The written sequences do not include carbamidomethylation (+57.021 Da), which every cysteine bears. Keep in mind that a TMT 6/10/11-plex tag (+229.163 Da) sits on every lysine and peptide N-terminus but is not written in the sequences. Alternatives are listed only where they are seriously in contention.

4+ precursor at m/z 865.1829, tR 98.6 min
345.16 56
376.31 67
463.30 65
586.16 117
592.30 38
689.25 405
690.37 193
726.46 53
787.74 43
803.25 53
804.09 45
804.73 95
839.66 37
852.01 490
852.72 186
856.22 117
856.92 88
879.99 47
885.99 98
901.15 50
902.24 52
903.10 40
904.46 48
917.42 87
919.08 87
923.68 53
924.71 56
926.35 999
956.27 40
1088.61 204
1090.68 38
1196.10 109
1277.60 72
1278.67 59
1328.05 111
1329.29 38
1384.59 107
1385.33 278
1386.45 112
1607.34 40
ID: QEVPMCTDSESKPEVSQYTNPESK (90%)
Elemental formula: C138[13C]12H240N33[15N]3O52S2 | Calculated monoisotopic mass: 3456.6997 Da | Source protein: Constitutive coactivator of peroxisome proliferator-activated receptor gamma (Fam120b, Q6RI63) | Protein's organism: Mus musculus | Precursor neutral mass: 3456.702 Da
Ions assigned: y1 = 376.31, y2 = 463.30, y3 = 592.30, y4 = 689.25, y4^2 = 345.16, y6 = 904.46, y12^2 = 804.73, b3 = 586.16, b12^2 = 926.35, b15^2 = 1088.61, b17^2 = 1196.10, b19^2 = 1328.05, b20^2 = 1385.33, b12-17^2 or b12-18^2 = 917.42, y4+i = 690.37

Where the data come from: Organisms in this study: Homo sapiens and Mus musculus. Sample conditions: material: hippocampus; tmt channels: Ubqln2 knockout and wild type littermates mixed; method: TMT10-plex SPS-MS3, Orbitrap Fusion; fraction: 10. The protein sample was treated with trypsin for digestion. How were the ions fragmented? By CID. MS2 resolution: low (0.5 m/z tolerance).